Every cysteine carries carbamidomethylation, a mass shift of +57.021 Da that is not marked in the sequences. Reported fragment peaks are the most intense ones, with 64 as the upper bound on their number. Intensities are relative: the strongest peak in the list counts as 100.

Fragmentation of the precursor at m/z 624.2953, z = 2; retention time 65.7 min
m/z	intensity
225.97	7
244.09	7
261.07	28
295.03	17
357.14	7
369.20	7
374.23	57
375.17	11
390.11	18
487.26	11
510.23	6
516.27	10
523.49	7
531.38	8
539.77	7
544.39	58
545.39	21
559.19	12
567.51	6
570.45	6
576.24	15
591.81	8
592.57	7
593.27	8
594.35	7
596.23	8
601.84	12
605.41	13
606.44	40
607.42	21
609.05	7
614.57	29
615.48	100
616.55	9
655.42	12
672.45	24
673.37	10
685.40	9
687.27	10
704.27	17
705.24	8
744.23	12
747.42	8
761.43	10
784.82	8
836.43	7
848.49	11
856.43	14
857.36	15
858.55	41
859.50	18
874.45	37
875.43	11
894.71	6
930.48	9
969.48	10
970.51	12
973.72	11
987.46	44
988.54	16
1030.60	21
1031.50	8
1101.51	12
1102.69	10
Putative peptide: CGGDWQGIINK
How sure: 0.99
Modified residues: only the fixed ones | Elemental formula: C53H82N16O17S | Theoretical neutral mass: 1246.5765 Da | Explained intensity: 67% | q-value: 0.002 | Observed mass: 1246.576 Da | Termini: one end was not made by the enzyme
Annotated peaks: 244.09 y(2)-NH3; 261.07 y(2); 374.23 y(3); 375.17 y(3) iso1; 390.11 b(4); 487.26 y(4) or y(8)++; 544.39 y(5); 545.39 y(5) iso1; 576.24 b(5); 615.48 parent-H2O++; 655.42 y(6)-NH3; 672.45 y(6); 673.37 y(6) iso1; 687.27 b(6)-NH3; 704.27 b(6); 705.24 b(6) iso1; 744.23 b(7)-NH3; 761.43 b(7); 856.43 b(8)-H2O; 857.36 b(8)-NH3; 858.55 y(7); 859.50 y(7) iso1; 874.45 b(8); 875.43 b(8) iso1; 969.48 b(9)-H2O; 970.51 b(9)-NH3; 987.46 b(9); 988.54 b(9) iso1; 1030.60 y(9); 1031.50 y(9) iso1; 1101.51 b(10); 1102.69 b(10) iso1

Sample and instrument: The sample was obtained from Thermaerobacillus caldiproteolyticus. Conditions of this sample: strain: 1A02591; material: culture supernatant (secretome); medium: casein medium (0.3% casein, 0.2% yeast extract, artificial seawater, pH 7.5); time: 12 h growth at 55°C; extract: TCA/acetone precipitated proteins, trypsin digest; genome: JAEILW000000000. The peptides come from proteins digested with trypsin. Fragmentation: CID; instrument: LTQ Orbitrap Elite. Fragment m/z values are accurate only to about 0.5.